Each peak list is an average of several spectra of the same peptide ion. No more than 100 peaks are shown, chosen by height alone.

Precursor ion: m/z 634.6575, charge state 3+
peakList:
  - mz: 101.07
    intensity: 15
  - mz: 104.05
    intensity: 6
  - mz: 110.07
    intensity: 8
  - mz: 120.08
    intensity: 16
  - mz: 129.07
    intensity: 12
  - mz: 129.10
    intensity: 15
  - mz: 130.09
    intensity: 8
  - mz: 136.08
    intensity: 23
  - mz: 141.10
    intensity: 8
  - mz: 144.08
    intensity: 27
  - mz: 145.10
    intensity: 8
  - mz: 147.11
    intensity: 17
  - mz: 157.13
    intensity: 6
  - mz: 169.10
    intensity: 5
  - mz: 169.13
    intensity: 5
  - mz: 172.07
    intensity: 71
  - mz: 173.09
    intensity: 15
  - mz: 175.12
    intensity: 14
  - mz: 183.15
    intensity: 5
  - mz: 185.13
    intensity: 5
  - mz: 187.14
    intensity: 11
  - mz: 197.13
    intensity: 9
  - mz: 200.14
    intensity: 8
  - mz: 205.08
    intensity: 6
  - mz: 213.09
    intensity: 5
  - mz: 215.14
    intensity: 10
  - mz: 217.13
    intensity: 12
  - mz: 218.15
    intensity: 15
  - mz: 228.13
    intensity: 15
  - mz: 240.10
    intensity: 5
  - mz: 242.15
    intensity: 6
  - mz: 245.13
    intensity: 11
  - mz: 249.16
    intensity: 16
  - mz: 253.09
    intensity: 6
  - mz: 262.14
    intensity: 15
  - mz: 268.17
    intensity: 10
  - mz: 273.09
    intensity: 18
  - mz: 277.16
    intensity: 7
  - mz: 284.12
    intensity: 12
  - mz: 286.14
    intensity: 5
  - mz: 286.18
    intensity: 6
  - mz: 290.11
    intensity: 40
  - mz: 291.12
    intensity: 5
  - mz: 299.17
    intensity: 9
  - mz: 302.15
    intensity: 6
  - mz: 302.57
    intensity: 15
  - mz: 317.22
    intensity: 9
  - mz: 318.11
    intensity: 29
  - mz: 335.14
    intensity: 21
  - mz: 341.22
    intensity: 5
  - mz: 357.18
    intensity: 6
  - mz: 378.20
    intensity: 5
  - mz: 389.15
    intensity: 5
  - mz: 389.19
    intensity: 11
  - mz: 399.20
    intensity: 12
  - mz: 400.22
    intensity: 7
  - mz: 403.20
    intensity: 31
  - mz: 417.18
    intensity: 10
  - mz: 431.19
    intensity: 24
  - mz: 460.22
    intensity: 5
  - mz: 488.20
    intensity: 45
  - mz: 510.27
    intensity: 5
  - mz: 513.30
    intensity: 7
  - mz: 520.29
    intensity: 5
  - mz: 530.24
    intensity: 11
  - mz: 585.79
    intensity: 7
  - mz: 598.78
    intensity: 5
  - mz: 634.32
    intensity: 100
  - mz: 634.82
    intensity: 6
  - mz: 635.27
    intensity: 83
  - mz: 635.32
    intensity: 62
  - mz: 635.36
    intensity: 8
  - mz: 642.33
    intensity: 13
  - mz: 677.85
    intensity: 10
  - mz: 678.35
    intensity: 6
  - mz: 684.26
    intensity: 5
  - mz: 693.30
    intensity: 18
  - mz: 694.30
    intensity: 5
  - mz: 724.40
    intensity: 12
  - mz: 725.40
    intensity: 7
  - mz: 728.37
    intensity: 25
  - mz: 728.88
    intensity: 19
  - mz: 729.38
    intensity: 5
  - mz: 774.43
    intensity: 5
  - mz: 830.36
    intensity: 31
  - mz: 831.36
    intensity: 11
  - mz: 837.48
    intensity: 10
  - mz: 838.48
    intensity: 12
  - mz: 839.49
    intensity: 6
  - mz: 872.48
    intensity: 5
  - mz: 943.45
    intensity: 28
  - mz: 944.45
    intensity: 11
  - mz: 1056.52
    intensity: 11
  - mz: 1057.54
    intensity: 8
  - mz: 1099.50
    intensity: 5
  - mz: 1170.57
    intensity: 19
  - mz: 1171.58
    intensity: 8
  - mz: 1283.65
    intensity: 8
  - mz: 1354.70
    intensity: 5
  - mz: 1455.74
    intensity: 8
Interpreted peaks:
* 147.11 = y1
* 262.14 = y2
* 399.20 = y3
* 530.24 = y4
* 693.30 = y5
* 830.36 = y6
* 943.45 = y7
* 1056.52 = y8
* 1170.57 = y9
* 585.79 = y9^2
* 1283.65 = y10
* 642.33 = y10^2
* 1354.70 = y11
* 677.85 = y11^2
* 1455.74 = y12
* 728.37 = y12^2
* 129.10 = y1-18
* 130.09 = y1-17
* 268.17 = int. ITA-18
* 286.18 = int. ITA
* 299.17 = int. ALN
* 341.22 = int. LNI
* 378.20 = int. YIT
* 400.22 = int. TALN
* 101.07 = Q immonium
* 104.05 = M immonium
* 110.07 = H immonium
* 136.08 = Y immonium
* 678.35 = y11^2 13C
* 694.30 = y5 13C
* 728.88 = y12^2 13C
* 729.38 = y12^2 13C2
* 831.36 = y6 13C
* 944.45 = y7 13C
* 1057.54 = y8 13C
* 1171.58 = y9 13C
Likeliest peptide: (ac)-QYITALNIIHYMHDK (confidence 0.99)
Modifications: acetylation on the N-terminus; Molecular formula: C87H132N22O24S; Matched intensity: 30%; Taxon: Escherichia coli

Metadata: Sample species: Escherichia coli. Fragmentation type: HCD.